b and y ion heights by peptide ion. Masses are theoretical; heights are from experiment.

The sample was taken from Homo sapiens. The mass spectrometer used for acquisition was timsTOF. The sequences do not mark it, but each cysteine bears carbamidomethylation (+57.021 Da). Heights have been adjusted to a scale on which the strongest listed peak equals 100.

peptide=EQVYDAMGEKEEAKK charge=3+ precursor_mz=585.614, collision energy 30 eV
258.1085 36 <b2>,
525.2684 50 <y9++>,
560.7870 42 <y10++>,
618.3005 100 <y11++>,
699.8321 44 <y12++>,
732.4250 16 <y6>,
749.3663 98 <y13++>,
804.8641 91 <b14++>,
861.4677 49 <y7>,
918.4891 60 <y8>,
1049.5295 36 <y9>

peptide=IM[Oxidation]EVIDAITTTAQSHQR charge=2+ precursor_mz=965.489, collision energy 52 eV
261.1267 81 <b2>,
390.1693 77 <b3>,
489.2378 83 <b4>,
527.2685 100 <y4>,
602.3218 90 <b5>,
717.3488 45 <b6>,
726.3641 80 <y6>,
788.3859 27 <b7>,
827.4119 88 <y7>,
901.4699 11 <b8>,
928.4595 39 <y8>,
1029.5072 66 <y9>,
1142.5913 27 <y10>,
1213.6284 76 <y11>,
1328.6553 11 <y12>,
1441.7394 33 <y13>

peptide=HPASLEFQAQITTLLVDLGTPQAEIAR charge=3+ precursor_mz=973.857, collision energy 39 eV
488.2827 11 <y4>,
611.8144 47 <b11++>,
635.3435 24 <y12++>,
662.3383 65 <b12++>,
712.8621 40 <b13++>,
784.4312 100 <y7>,
825.9461 23 <b15++>,
885.4789 43 <y8>,
910.4418 11 <b8>,
932.9938 51 <b17++>,
942.5003 45 <y9>,
1055.5844 11 <y10>,
1109.5375 25 <b10>,
1170.6113 24 <y11>,
1269.6797 18 <y12>,
1382.7638 30 <y13>

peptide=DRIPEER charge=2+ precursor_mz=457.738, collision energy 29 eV
304.1616 34 <y2>,
385.2194 63 <b3>,
433.2041 77 <y3>,
482.2722 54 <b4>,
530.2569 100 <y4>,
611.3148 15 <b5>,
643.3409 22 <y5>,
740.3574 10 <b6>

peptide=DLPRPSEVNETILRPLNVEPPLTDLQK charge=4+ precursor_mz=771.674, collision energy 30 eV
229.1183 25 <b2>,
388.2554 18 <y3>,
398.2034 26 <b7++>,
456.2635 100 <y8++>,
504.7591 17 <b9++>,
569.2804 33 <b10++>,
604.3301 7 <y5>,
619.8042 38 <b11++>,
676.3463 30 <b12++>,
717.4141 22 <y6>,
732.8883 17 <b13++>,
795.3995 17 <b7>,
810.4594 12 <y14++>,
810.9388 15 <b14++>,
814.4669 22 <y7>,
859.4652 19 <b15++>,
867.0015 22 <y15++>,
894.4680 13 <b8>,
911.5197 88 <y8>,
916.0073 18 <b16++>,
923.5435 12 <y16++>,
973.0287 42 <b17++>,
974.0673 19 <y17++>,
1008.5109 22 <b9>,
1022.5629 15 <b18++>,
1038.5886 20 <y18++>,
1040.5623 3 <y9>,
1087.0842 33 <b19++>,
1095.6101 9 <y19++>,
1137.5535 15 <b10>,
1238.6012 17 <b11>

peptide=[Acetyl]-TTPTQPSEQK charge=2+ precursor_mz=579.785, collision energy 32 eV
443.2137 80 <b4>,
491.2460 53 <y4>,
571.2722 100 <b5>,
588.2988 88 <y5>,
668.3250 66 <b6>,
755.3570 38 <b7>,
884.3996 67 <b8>,
914.4578 72 <y8>

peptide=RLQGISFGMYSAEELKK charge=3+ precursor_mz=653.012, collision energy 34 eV
398.2510 17 <b3>,
455.2725 58 <b4>,
568.3566 56 <b5>,
646.3770 34 <y5>,
655.3886 69 <b6>,
717.4141 53 <y6>,
802.4570 40 <b7>,
804.4462 100 <y7>,
859.4785 8 <b8>,
967.5095 77 <y8>,
990.5189 55 <b9>,
1155.5714 53 <y10>

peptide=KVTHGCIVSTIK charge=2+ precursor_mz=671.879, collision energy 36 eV
228.1707 48 <b2>,
260.1969 96 <y2>,
329.2183 93 <b3>,
448.2766 70 <y4>,
466.2773 49 <b4>,
523.2987 83 <b5>,
660.4291 52 <y6>,
683.3293 56 <b6>,
820.4597 23 <y7>,
877.4811 100 <y8>,
895.4818 60 <b8>,
982.5139 55 <b9>,
1014.5401 47 <y9>,
1083.5615 77 <b10>,
1115.5878 47 <y10>,
1196.6456 27 <b11>

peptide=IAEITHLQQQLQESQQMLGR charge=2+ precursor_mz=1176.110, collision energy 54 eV
476.2650 84 <y4>,
665.3617 66 <b6>,
778.4457 34 <b7>,
906.5043 66 <b8>,
948.4567 100 <y8>,
1317.6580 36 <y11>,
1445.7166 55 <y12>

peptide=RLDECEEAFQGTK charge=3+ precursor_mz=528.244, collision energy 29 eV
385.2194 53 <b3>,
514.2620 65 <b4>,
580.3090 86 <y5>,
651.3461 100 <y6>,
657.2693 64 <y11++>,
674.2927 37 <b5>,
780.3887 74 <y7>,
803.3352 56 <b6>,
932.3778 73 <b7>